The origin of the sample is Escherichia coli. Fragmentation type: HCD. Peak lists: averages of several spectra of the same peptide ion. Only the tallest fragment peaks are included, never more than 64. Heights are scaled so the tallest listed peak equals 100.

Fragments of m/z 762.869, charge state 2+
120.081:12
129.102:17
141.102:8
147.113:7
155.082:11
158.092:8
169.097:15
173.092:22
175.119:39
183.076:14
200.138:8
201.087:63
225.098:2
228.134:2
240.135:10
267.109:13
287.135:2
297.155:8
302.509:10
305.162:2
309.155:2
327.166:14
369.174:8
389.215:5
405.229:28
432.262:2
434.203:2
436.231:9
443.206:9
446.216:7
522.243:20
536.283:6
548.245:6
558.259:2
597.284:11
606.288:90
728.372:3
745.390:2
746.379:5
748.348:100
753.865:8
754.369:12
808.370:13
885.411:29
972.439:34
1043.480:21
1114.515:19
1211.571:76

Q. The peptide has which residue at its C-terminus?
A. The residue is arginine (R).

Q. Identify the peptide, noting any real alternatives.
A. EALPAASHPMDVMR
Estimated probability: 99%

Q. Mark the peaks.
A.
- 175.12: y1
- 405.23: y3
- 748.35: y6
- 885.41: y7
- 443.21: y7(2+)
- 972.44: y8
- 1043.48: y9
- 522.24: y9(2+)
- 1114.52: y10
- 1211.57: y11
- 606.29: y11(2+)
- 201.09: b2
- 158.09: y1-17
- 434.20: y7-18(2+)
- 597.28: y11-18(2+)
- 183.08: b2-18
- 173.09: a2
- 753.87: precursor-18(2+)
- 141.10: internal PA-28
- 169.10: internal PA
- 225.10: internal SH
- 240.14: internal PAA
- 327.17: internal PAAS
- 754.37: precursor-18(2+) isotope

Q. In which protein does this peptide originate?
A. 2-methylcitrate synthase (prpC, P31660), residues 98 to 111.

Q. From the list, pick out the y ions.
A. y1, y3, y6, y7, y8, y9, y10 and y11.

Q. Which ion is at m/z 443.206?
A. m/z 443.206 is assigned as y7(2+), that is, the last 7 residues (HPMDVMR), charge 2+.